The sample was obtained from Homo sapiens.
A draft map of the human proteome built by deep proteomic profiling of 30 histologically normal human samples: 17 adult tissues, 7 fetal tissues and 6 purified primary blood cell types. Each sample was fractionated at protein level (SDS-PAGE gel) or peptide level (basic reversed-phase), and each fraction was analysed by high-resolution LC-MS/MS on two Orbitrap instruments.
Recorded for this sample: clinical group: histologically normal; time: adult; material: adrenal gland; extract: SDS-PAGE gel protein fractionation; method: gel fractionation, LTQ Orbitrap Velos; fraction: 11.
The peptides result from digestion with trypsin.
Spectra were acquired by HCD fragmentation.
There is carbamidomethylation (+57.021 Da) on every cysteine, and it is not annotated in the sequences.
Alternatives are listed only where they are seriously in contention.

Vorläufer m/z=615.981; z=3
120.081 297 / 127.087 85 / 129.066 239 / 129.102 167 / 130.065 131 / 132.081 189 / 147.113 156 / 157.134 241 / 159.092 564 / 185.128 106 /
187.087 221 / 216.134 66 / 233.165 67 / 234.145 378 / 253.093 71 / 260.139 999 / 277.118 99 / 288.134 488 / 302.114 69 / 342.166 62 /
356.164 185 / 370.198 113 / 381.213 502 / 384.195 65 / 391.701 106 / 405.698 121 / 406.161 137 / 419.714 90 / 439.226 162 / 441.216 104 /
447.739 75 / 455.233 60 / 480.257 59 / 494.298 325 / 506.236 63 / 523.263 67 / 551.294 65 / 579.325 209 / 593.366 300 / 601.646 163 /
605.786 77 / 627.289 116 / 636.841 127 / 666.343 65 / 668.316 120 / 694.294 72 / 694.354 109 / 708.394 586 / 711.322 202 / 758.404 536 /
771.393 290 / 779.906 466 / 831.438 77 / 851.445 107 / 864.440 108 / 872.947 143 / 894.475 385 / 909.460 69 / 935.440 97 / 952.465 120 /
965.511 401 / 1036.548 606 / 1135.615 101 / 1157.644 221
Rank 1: (carb)-TWKDHVAAWDVIFSK
Confidence: 75%
Could also be: TWK(carb)DHVAAWDVIFSK (25%)
Protein match: Cholesterol side-chain cleavage enzyme, mitochondrial (CYP11A1, P05108)
Position in protein: 262-276
Taxon: Homo sapiens
Measured neutral mass: 1844.921 Da
Fragment assignments, taking the likeliest candidate:
120.081 297 = imm(F) / 127.087 85 = unknown / 129.066 239 = unknown / 129.102 167 = y1-H2O+ / 130.065 131 = unknown / 132.081 189 = unknown / 147.113 156 = y1+ / 157.134 241 = unknown / 159.092 564 = imm(W) / 185.128 106 = unknown /
187.087 221 = unknown / 216.134 66 = y2-H2O+ / 233.165 67 = unknown / 234.145 378 = y2+ / 253.093 71 = internal DH / 260.139 999 = unknown / 277.118 99 = unknown / 288.134 488 = unknown / 302.114 69 = internal WD / 342.166 62 = unknown /
356.164 185 = b5++ / 370.198 113 = unknown / 381.213 502 = y3+ / 384.195 65 = unknown / 391.701 106 = unknown / 405.698 121 = b6++ / 406.161 137 = unknown / 419.714 90 = unknown / 439.226 162 = y7-NH3++ / 441.216 104 = b7++ /
447.739 75 = y7++ / 455.233 60 = unknown / 480.257 59 = internal KDHV / 494.298 325 = y4+ / 506.236 63 = unknown / 523.263 67 = unknown / 551.294 65 = unknown / 579.325 209 = unknown / 593.366 300 = y5+ / 601.646 163 = unknown /
605.786 77 = unknown / 627.289 116 = b10++ / 636.841 127 = y11++ / 666.343 65 = unknown / 668.316 120 = b11-NH3++ / 694.294 72 = b5-NH3+ / 694.354 109 = y12++ / 708.394 586 = y6+ / 711.322 202 = b5+ / 758.404 536 = y13++ /
771.393 290 = unknown / 779.906 466 = unknown / 831.438 77 = unknown / 851.445 107 = y14++ / 864.440 108 = unknown / 872.947 143 = unknown / 894.475 385 = y7+ / 909.460 69 = unknown / 935.440 97 = b8-NH3+ / 952.465 120 = b8+ /
965.511 401 = y8+ / 1036.548 606 = y9+ / 1135.615 101 = y10+ / 1157.644 221 = unknown